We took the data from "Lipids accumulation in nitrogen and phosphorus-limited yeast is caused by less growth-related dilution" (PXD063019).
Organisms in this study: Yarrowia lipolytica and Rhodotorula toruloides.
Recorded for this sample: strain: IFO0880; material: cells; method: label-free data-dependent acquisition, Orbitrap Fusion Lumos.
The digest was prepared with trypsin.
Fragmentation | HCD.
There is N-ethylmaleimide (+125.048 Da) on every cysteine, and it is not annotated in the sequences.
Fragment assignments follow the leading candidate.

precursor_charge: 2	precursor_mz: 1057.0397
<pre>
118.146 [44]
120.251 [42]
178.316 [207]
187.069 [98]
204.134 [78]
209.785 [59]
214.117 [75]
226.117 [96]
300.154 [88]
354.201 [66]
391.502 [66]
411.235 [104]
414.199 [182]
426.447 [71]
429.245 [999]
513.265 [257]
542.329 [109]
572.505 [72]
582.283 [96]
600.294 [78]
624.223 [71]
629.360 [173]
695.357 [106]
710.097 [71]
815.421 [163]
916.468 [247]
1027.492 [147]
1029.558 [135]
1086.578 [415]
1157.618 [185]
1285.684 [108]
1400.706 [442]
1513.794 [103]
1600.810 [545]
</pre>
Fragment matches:
187.069: b(2)
204.134: y(2)
214.117: internal-NV
226.117: internal-PQ
300.154: b(3)
411.235: y(4)-H2O
414.199: b(4)
429.245: y(4)
513.265: b(5)
542.329: y(5)
582.283: b(6)-H2O
600.294: b(6)
629.360: y(6)
815.421: y(8)
916.468: y(9)
1027.492: b(10)
1029.558: y(10)
1086.578: y(11)
1157.618: y(12)
1285.684: y(13)
1400.706: y(14)
1513.794: y(15)
1600.810: y(16)
Putative peptide: DAINVSIDQAGLTGESLPQGK, very strong
Mods: none; Elemental formula: C89H149N25O34; Theoretical neutral mass: 2112.0699 Da; Precursor error: -2.4 ppm; Explained intensity: 85%; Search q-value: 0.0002; Order not fixed by the main ion series: D1-A2, G14-E15, P18-Q19, G20-K21